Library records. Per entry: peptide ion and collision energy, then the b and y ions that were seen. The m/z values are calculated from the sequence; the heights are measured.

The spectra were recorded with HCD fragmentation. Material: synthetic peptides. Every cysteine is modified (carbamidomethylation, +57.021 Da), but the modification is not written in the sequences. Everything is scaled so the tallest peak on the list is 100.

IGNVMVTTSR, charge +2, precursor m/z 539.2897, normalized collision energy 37
171.113 17 b2
175.119 20 y1
262.151 4 y2
285.156 43 b3
363.199 7 y3
384.224 4 b4
464.246 35 y4
563.315 54 y5
694.355 100 y6
793.424 22 y7
907.467 12 y8
964.488 41 y9

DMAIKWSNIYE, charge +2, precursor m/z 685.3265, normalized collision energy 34
148.060 42 y1
247.075 44 b2
311.124 100 y2
318.112 62 b3
431.196 13 b4
530.268 2 b9++
559.291 3 b5
745.370 8 b6
832.402 5 b7
939.457 6 y7
946.445 22 b8
1052.541 2 y8
1059.529 12 b9
1123.578 2 y9

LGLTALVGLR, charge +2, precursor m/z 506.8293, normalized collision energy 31
171.113 19 b2
175.119 9 y1
284.197 11 b3
288.203 2 y2
345.224 23 y3
385.245 7 b4
444.293 36 y4
456.282 6 b5
557.377 48 y5
569.366 2 b6
628.414 70 y6
729.462 100 y7
842.546 13 y8
899.567 50 y9

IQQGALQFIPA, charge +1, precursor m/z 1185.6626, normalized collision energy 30
242.150 63 b2
370.208 77 b3
498.267 100 b5
611.351 41 b6
739.410 46 b7
886.478 78 b8
999.562 20 b9

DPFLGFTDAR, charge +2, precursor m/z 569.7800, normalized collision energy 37
175.119 16 y1
213.087 43 b2
246.156 93 y2
360.155 45 b3
462.231 5 y4
473.239 3 b4
530.261 1 b5
609.299 11 y5
666.321 100 y6
779.405 47 y7
926.473 24 y8

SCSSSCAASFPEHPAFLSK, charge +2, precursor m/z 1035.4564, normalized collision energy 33
147.113 4 y1
234.145 18 y2
248.070 27 b2
335.102 12 b3
347.229 17 y3
422.134 8 b4
494.297 9 y4
509.166 2 b5
565.334 8 y5
662.387 100 y6
740.234 3 b7
799.446 17 y7
811.271 6 b8
911.925 4 y17++
928.489 3 y8
1025.542 97 y9
1172.610 28 y10
1259.642 37 y11
1330.679 32 y12
1401.716 19 y13
1408.526 7 b13
1561.747 7 y14

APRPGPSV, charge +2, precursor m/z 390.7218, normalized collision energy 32
118.086 23 y1
169.097 3 b2
205.118 3 y2
240.140 2 b5++
288.666 5 b6++
302.171 9 y3
325.198 15 b3
332.182 4 b7++
355.203 10 y7++
359.193 3 y4
422.251 1 b4
456.245 14 y5
479.272 100 b5
576.325 2 b6
612.346 15 y6
663.357 28 b7
709.399 28 y7

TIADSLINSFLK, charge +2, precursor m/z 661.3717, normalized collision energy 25
147.113 2 y1
215.139 41 b2
260.197 2 y2
286.176 7 b3
401.203 4 b4
407.265 1 y3
488.235 2 b5
494.297 3 y4
554.306 3 y10++
601.319 3 b6
608.340 10 y5
610.848 2 y11++
714.403 1 b7
721.424 16 y6
834.508 7 y7
921.540 13 y8
1036.567 20 y9
1107.604 100 y10

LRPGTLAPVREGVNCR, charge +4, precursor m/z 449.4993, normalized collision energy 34
175.119 3 y1
263.161 1 b5++
270.192 4 b2
319.703 3 b6++
335.150 1 y2
355.221 3 b7++
362.854 10 y9+++
424.267 2 b4
445.717 3 y7++
449.193 3 y3
495.251 12 y8++
525.314 17 b5
543.777 100 y9++
579.296 22 y10++
605.282 3 y5
635.838 4 y11++
638.398 17 b6
709.436 3 b7
734.325 3 y6

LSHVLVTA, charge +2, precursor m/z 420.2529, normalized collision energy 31
191.103 85 y2
201.123 12 b2
275.671 5 b5++
338.182 69 b3
437.251 100 b4
550.335 81 b5
649.403 34 b6
750.451 5 b7

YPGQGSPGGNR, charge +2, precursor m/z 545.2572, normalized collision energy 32
175.119 3 y1
250.632 3 y5++
261.123 10 b2
318.145 5 b3
346.183 1 y3
386.688 3 y8++
403.205 3 y4
415.199 1 y9++
446.203 8 b4
463.726 100 y10++
500.258 37 y5
587.290 10 y6
590.257 1 b6
644.311 47 y7
772.370 13 y8
829.391 66 y9
926.444 12 y10

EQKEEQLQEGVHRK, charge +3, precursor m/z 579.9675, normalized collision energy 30
220.640 15 y3++
258.108 30 b2
298.685 20 y5++
303.214 15 y2
363.206 20 y6++
427.236 10 y7++
440.273 30 y3
483.778 20 y8++
547.807 15 y9++
571.770 15 b9++
596.363 70 y5
612.328 25 y10++
676.849 85 y11++
725.405 85 y6
740.897 100 y12++
772.347 10 b6
796.395 20 b13++
853.464 35 y7
885.431 15 b7

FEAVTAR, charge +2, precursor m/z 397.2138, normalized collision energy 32
175.119 34 y1
246.156 4 y2
277.118 21 b2
347.204 17 y3
348.155 7 b3
446.272 19 y4
517.309 100 y5
619.309 3 b6
646.352 33 y6

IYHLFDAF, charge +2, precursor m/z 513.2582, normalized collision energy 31
166.086 100 y1
237.123 12 y2
395.200 7 b6++
414.214 62 b3
527.298 20 b4
674.366 6 b5
749.362 2 y6
789.393 30 b6
860.430 14 b7